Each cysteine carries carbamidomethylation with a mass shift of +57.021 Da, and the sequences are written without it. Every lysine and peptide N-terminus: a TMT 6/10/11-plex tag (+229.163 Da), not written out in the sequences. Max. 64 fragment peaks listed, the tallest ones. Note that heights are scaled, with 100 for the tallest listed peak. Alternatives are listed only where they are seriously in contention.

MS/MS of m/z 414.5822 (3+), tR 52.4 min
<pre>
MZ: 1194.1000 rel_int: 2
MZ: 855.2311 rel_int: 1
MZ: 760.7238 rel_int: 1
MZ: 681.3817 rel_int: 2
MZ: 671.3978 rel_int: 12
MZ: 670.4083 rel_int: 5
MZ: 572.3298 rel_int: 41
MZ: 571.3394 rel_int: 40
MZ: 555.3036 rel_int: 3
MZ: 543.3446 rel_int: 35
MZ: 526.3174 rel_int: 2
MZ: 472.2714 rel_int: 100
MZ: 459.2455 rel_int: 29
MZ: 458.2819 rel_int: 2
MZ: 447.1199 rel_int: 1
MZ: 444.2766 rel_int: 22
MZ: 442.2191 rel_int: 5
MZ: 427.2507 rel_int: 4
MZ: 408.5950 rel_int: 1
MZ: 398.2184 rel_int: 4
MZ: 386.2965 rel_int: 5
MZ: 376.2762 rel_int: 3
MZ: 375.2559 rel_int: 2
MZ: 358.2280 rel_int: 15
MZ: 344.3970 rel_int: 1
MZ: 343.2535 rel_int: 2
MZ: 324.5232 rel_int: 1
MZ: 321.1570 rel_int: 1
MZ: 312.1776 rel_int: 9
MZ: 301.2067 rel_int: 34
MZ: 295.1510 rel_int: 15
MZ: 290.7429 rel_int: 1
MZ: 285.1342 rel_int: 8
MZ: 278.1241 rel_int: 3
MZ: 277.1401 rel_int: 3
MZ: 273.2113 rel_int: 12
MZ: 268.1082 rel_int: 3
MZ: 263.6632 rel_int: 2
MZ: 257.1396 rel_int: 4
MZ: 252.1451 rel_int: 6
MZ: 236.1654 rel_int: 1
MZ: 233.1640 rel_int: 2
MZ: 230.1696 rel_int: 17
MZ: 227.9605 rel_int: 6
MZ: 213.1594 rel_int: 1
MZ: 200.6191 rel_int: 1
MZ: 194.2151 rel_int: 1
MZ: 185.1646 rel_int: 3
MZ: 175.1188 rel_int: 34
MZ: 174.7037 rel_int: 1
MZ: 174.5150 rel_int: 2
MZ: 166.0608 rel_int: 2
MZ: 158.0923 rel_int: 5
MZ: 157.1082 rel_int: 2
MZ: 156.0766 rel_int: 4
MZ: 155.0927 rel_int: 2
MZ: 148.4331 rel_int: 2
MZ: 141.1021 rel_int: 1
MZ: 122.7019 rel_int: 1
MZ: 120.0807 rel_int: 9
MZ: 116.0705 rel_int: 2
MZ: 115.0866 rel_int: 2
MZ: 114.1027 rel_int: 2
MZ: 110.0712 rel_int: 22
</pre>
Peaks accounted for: y1 (175.12); y2 (312.18); y3 (459.25); y4 (572.33); y5 (671.40); b1 (301.21); b2 (358.23); b3 (472.27); b4 (571.34); b5 (670.41); y1-18 (157.11); y1-17 (158.09); y2-17 (295.15); y3-17 (442.22); y4-17 (555.30); a1 (273.21); a3 (444.28); a4 (543.34); int(VI-28) (185.16); int(VI) (213.16); int(FH-28) (257.14); int(FH) (285.13); int(IFH) (398.22); H immonium (110.07); F immonium (120.08); tag ion (230.17)
ID: AGNVVIFHR, probability 99%
Mods: only the fixed ones; Elemental formula: C54[13C]4H93N16[15N]O13; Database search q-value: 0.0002; Protein match: Peptidyl-alpha-hydroxyglycine alpha-amidating lyase 1 (Pal1, Q9V5E1); Protein's organism: Drosophila melanogaster; Observed mass: 1240.725 Da

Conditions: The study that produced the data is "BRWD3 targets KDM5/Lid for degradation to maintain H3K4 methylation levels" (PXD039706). Sampled organism(s): Drosophila melanogaster. Recorded for this sample: material: embryos; time: 18-24 h after egg laying; extract: anti-HA immunoprecipitation; mixed conditions: BRWD3-HA IP and Oregon-R control IP, 3 replicates each. Enzyme used for proteolysis: trypsin. Mass spectrometer Orbitrap Fusion, fragmentation HCD.